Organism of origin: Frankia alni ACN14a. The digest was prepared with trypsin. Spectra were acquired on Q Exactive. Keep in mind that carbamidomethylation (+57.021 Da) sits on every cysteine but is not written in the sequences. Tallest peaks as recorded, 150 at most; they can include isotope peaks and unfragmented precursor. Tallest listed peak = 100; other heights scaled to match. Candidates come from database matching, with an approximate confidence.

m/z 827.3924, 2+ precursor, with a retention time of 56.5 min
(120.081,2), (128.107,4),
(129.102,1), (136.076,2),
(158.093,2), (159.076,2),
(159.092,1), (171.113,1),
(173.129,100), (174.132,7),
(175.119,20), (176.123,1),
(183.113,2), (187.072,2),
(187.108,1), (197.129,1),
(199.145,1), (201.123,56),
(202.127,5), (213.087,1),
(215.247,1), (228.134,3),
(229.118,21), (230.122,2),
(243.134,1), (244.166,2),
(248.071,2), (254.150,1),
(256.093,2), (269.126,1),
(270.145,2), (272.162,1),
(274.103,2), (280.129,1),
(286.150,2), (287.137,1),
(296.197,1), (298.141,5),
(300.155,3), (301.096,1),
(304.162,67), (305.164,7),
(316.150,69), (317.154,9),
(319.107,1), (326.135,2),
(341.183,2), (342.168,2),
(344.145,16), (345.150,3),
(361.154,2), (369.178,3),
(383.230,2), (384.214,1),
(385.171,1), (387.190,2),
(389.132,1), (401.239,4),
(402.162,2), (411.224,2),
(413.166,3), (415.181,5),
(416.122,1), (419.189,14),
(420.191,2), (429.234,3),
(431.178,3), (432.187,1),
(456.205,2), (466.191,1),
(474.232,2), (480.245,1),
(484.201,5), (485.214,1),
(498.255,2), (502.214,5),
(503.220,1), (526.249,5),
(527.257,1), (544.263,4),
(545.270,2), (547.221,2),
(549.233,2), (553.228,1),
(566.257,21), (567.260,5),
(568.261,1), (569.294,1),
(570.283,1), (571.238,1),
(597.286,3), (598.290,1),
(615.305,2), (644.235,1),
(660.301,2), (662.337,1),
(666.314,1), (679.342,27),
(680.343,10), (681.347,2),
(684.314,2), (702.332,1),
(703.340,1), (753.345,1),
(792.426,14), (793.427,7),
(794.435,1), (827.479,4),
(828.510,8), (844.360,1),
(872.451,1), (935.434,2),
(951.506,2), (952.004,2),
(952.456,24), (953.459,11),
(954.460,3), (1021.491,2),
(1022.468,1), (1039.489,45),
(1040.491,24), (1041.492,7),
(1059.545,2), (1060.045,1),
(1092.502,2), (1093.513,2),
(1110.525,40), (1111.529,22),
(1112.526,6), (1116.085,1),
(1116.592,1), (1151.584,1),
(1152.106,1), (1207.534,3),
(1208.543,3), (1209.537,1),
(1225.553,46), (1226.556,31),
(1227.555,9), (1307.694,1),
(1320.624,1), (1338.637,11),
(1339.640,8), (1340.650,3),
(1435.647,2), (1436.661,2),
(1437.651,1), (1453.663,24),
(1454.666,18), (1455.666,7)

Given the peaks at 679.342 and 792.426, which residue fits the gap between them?
Subtraction gives 113.084, which matches the residue mass of leucine or isoleucine (L/I) (113.084).

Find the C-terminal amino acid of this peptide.
It is arginine (R).

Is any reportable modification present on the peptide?
No modification to report.

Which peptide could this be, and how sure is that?
SIDLDASCILFDER
Assignment confidence: firm, 99%
Also possible: none

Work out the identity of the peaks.
120.081 [immonium F]; 158.093 [y1-17]; 159.076 [internal-AS]; 173.129 [a2]; 174.132 [a2 M+1]; 175.119 [y1]; 176.123 [y1 M+1]; 183.113 [b2-18]; 187.072 [internal-DA]; 201.123 [b2]; 202.127 [b2 M+1]; 229.118 [internal-ID]; 230.122 [internal-ID M+1]; 248.071 [internal-SC]; 256.093 [internal-DAS-18]; 274.103 [internal-DAS]; 286.150 [y2-18]; 287.137 [y2-17]; 298.141 [b3-18]; 300.155 [internal-LDA]; 301.096 [internal-ASC-18]; 304.162 [y2]; 305.164 [y2 M+1]; 316.150 [b3]; 317.154 [b3 M+1]; 319.107 [internal-ASC]; 344.145 [internal-DLD]; 345.150 [internal-DLD M+1]; 361.154 [internal-SCI]; 387.190 [internal-LDAS]; 401.239 [a4]; 402.162 [y3-17]; 411.224 [b4-18]; 415.181 [internal-DLDA]; 419.189 [y3]; 420.191 [y3 M+1]; 429.234 [b4]; 526.249 [b5-18]; 527.257 [b5-18 M+1]; 544.263 [b5]; 545.270 [b5 M+1]; 549.233 [y4-17]; 566.257 [y4]; 567.260 [y4 M+1]; 568.261 [y4 M+2]; 597.286 [b6-18]; 598.290 [b6-18 M+1]; 615.305 [b6]; 679.342 [y5]; 680.343 [y5 M+1]; 681.347 [y5 M+2]; 684.314 [b7-18]; 702.332 [b7]; 792.426 [y6]; 793.427 [y6 M+1]; 794.435 [y6 M+2]; 935.434 [y7-17]; 952.456 [y7]; 953.459 [y7 M+1]; 954.460 [y7 M+2]; 1022.468 [y8-17]; 1039.489 [y8]; 1040.491 [y8 M+1]; 1041.492 [y8 M+2]; 1110.525 [y9]; 1111.529 [y9 M+1]; 1112.526 [y9 M+2]; 1207.534 [y10-18]; 1208.543 [y10-18 M+1]; 1209.537 [y10-18 M+2]; 1225.553 [y10]; 1226.556 [y10 M+1]; 1227.555 [y10 M+2]; 1320.624 [y11-18]; 1338.637 [y11]; 1339.640 [y11 M+1]; 1340.650 [y11 M+2]; 1435.647 [y12-18]; 1436.661 [y12-18 M+1]; 1453.663 [y12]; 1454.666 [y12 M+1]; 1455.666 [y12 M+2]

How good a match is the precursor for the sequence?
We calculate m/z 827.3931, so the error is -0.8 ppm.

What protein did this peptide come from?
Transport associated protein (FRAAL6074, Q0RCX6), residues 348 to 361.